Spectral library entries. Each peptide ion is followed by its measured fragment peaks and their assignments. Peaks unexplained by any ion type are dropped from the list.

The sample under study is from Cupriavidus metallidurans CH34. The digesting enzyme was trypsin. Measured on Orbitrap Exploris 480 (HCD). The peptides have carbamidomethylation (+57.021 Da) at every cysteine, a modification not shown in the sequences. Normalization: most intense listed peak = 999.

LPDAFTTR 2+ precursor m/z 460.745
120.081 ... 138 = F immonium
158.093 ... 91 = y1-NH3
175.119 ... 323 = y1
183.149 ... 137 = a2
185.092 ... 180 = internal PD-CO
211.144 ... 75 = b2
213.087 ... 294 = internal PD
284.124 ... 131 = internal PDA
377.213 ... 151 = y3
404.203 ... 627 = y7++
524.283 ... 247 = y4
595.319 ... 647 = y5
710.346 ... 999 = y6
807.400 ... 418 = y7
Certainty: secure

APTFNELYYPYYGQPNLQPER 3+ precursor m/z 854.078
212.103 ... 505 = internal PN
228.136 ... 155 = internal NL
233.128 ... 805 = internal YP-CO
261.123 ... 601 = internal YP
325.187 ... 322 = internal PNL
349.150 ... 170 = internal YGQ
384.189 ... 228 = y3-NH3
401.214 ... 999 = y3
424.187 ... 231 = internal YYP
427.229 ... 373 = y7++
453.242 ... 218 = internal QPNL
529.274 ... 279 = y4
642.347 ... 148 = y5
660.302 ... 252 = b6
755.374 ... 140 = b7-H2O
756.397 ... 348 = y6
773.382 ... 285 = b7
836.427 ... 139 = y7-NH3
908.454 ... 155 = a8
918.434 ... 165 = b8-H2O
919.423 ... 257 = b8-NH3
936.444 ... 437 = b8
981.504 ... 215 = y8
1021.502 ... 199 = y9-NH3
1038.531 ... 941 = y9
1201.601 ... 622 = y10
Certainty: secure